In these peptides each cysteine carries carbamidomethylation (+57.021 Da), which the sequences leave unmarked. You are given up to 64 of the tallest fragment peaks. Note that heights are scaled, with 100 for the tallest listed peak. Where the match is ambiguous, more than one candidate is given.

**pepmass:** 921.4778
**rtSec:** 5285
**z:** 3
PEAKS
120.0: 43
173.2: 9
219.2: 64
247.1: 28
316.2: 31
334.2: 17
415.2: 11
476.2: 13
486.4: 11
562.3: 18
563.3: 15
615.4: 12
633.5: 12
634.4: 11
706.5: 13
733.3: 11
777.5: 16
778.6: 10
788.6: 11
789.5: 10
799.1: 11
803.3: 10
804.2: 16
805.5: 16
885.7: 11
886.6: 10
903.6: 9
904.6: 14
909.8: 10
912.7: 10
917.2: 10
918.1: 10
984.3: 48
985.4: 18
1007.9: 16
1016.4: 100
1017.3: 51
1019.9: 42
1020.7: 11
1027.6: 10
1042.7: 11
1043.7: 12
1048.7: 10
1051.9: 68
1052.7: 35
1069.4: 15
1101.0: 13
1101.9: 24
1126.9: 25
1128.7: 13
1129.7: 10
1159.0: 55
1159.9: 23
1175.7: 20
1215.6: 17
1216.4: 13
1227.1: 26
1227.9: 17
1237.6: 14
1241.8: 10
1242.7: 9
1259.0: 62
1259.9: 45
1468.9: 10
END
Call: FVSLDVAPTGGIHGGIISNYM[Oxidation]LELSR 99%
Formula: C123H196N32O38S
Theoretical neutral mass: 2761.4109 Da
Explained intensity: 46%
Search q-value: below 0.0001
Protein match: Myosin H (TGME49_243250, A0A125YQD4)
Marked peaks: 120.0 -> F immonium, 219.2 -> a2, 247.1 -> b2, 316.2 -> b3-H2O, 334.2 -> b3, 486.4 -> y4-H2O, 562.3 -> b5, 706.5 -> y12++, 803.3 -> y14++, 917.2 -> y17++, 1016.4 -> y19++, 1042.7 -> y20-H2O++, 1051.9 -> y20++, 1101.0 -> y21++, 1128.7 -> y9, 1129.7 -> y9 iso1, 1159.0 -> y22++, 1215.6 -> y23++, 1241.8 -> y10, 1242.7 -> y10 iso1, 1259.0 -> y24++, 1468.9 -> y13

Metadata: This sample is of Toxoplasma gondii origin. Digestion of the proteins employed trypsin. What were the spectra measured on? Orbitrap Eclipse. Expect fragment mass errors of up to 0.5 m/z.